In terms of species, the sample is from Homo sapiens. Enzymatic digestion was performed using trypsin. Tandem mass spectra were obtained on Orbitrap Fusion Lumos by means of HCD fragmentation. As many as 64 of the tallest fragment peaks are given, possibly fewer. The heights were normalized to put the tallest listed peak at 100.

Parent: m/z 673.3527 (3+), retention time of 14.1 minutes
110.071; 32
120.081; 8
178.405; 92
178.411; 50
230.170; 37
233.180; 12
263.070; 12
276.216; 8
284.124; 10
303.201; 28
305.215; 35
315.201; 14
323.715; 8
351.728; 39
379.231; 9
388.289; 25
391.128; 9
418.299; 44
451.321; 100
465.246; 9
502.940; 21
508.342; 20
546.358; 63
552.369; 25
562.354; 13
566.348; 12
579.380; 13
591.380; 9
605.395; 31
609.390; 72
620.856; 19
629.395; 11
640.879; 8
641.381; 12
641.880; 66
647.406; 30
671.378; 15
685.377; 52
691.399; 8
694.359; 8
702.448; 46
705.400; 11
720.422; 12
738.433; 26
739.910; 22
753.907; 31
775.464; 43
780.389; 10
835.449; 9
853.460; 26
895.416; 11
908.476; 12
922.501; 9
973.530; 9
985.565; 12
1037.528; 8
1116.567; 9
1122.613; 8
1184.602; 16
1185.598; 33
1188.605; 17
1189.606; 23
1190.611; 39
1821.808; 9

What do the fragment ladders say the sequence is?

For the precursor at m/z 673.3527 in charge state 3+, the neutral mass is 2017.036 Da.

y series, C-terminal residue first, counted from water plus a proton (19.018):
y1 451.321: +432.303 = K(+304.21)
y2 552.369: +101.048 = T
y3 609.390: +57.021 = G
y4 738.433: +129.043 = E
y5 853.460: +115.027 = D
Whole peptide (MH+) minus the last y ion: 1164.58 = a gap, not read here

b ions, from the N-terminus, starting at a proton (1.007):
b1 418.299: +417.292 = L/I with the terminal +304.21
b2 546.358: +128.059 = Q
b3 647.406: +101.048 = T
b4 775.464: +128.058 = Q
b5 922.501: +147.037 = M(+15.99)
b6 1037.528: +115.027 = D

From b 1037.528, y 853.460 and the neutral mass: 128.06 = Q

The peptide comes out as (tmtpro)-LQTQM(ox)DQDEGTK(tmtpro), calculated mass 2017.028 Da. The steps do not tell L from I, so the letters chosen there are not shown by the ladders.

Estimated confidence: 99%
Ions assigned:
mz,ion
305.215,tag ion
391.128,QM(ox)D internal
418.299,b1
451.321,y1
546.358,b2
552.369,y2
591.380,y3-H2O
609.390,y3
629.395,b3-H2O
647.406,b3
720.422,y4-H2O
738.433,y4
775.464,b4
835.449,y5-H2O
853.460,y5
922.501,b5
973.530,b6-CH4SO
1037.528,b6